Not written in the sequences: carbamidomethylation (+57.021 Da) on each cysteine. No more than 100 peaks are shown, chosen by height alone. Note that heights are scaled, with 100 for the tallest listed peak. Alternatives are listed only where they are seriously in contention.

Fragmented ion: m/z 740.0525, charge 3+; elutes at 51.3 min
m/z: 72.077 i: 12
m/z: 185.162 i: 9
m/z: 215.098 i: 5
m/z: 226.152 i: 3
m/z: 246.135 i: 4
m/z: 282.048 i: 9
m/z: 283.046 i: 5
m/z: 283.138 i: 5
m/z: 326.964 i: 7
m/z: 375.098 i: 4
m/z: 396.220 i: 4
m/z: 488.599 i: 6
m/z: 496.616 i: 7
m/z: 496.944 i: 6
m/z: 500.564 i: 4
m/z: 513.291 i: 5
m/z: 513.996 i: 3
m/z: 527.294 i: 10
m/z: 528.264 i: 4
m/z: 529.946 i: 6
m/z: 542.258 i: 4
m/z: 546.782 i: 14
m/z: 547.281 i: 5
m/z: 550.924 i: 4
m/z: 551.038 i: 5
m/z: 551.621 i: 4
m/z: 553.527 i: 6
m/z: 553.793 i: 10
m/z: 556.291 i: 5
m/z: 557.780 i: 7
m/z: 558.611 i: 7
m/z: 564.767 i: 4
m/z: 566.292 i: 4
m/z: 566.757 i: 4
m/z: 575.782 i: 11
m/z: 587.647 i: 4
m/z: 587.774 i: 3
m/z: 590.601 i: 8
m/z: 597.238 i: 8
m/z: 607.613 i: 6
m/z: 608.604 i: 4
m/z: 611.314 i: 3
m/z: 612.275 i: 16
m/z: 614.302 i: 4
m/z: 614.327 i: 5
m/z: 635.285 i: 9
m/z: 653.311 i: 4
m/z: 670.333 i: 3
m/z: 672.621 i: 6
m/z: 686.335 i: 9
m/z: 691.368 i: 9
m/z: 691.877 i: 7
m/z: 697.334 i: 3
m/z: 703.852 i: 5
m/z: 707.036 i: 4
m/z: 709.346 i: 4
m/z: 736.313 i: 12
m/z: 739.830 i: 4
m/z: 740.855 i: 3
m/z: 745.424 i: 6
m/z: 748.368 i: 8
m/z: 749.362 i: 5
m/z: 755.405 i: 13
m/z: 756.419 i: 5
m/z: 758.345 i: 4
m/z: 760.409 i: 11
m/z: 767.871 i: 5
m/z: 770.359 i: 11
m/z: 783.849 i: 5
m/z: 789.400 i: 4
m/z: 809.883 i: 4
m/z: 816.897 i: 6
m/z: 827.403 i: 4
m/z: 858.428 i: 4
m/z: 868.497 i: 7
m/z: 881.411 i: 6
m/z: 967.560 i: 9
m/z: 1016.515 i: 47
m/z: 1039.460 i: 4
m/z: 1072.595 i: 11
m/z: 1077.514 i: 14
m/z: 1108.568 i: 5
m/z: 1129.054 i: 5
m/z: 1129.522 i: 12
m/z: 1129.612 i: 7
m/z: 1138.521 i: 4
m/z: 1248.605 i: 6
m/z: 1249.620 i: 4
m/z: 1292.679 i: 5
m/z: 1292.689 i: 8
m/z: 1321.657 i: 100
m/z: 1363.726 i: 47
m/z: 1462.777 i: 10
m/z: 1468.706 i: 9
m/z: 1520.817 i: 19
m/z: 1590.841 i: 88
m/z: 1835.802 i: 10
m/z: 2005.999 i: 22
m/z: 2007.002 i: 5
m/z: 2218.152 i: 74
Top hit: VLSENNHENTLVISDVGLHK
Est. probability: 0.90
Other contenders: n/a
PTMs: none
Monoisotopic mass: 2217.1390 Da
Mass error: -1.5 ppm
Bonds covered: 6 of 19
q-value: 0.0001
Precursor neutral mass: 2217.136 Da
Fragment annotation:
- 2218.152: prec
- 2005.999: y(18)
- 755.405: y(7)
- 185.162: a(2)
- 967.560: y(9)
- 868.497: y(8)
- 2007.002: y(18) iso1
- 1138.521: b(10)
- 707.036: y(19)^3

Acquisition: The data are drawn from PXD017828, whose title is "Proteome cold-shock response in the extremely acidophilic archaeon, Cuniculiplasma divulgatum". The sample was obtained from Cuniculiplasma divulgatum. Conditions of this sample: strain: S5 (JCM 30642T); material: cells; medium: modified DSMZ medium 88. Proteins were proteolysed with trypsin.